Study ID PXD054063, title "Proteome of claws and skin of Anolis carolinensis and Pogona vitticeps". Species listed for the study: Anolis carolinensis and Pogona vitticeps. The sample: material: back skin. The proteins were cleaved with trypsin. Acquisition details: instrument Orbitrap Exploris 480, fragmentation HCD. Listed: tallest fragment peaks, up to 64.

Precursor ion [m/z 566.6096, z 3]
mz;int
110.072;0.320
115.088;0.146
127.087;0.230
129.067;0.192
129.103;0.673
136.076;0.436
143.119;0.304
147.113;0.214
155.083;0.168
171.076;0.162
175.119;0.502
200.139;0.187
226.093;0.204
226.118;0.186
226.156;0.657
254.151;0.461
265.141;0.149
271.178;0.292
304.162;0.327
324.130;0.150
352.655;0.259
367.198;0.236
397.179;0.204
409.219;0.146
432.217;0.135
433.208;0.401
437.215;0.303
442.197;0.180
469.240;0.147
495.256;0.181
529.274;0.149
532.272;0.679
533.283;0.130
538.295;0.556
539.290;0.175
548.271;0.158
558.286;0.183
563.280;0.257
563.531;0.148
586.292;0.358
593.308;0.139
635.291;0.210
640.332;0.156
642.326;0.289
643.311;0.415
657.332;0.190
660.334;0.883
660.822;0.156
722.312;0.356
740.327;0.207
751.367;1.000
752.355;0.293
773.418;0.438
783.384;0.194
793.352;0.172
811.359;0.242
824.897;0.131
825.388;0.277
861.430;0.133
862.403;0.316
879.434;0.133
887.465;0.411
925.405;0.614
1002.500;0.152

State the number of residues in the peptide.
Residues: 15.

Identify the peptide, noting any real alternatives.
HGEIESSANLQVEER
Probability: 0.99

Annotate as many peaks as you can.
immonium H = 110.072; y1 = 175.119; y2 = 304.162; b3 = 324.130; b8-H2O 2+ = 397.179; a4 = 409.219; y3 = 433.208; b4 = 437.215; y4 = 532.272; y5-H2O = 642.326; y5-NH3 = 643.311; y5 = 660.334; b7-H2O = 722.312; b7 = 740.327; y6 = 773.418; b8-H2O = 793.352; b8 = 811.359; y7 = 887.465; b9 = 925.405

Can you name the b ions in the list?
b3, b4, b7, b8 and b9.

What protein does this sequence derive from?
Titin (TTN, A0ABM5EUM0, Pogona vitticeps), residues 9726 to 9740.

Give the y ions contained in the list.
y1, y2, y3, y4, y5, y6 and y7.

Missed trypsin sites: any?
No missed cleavages.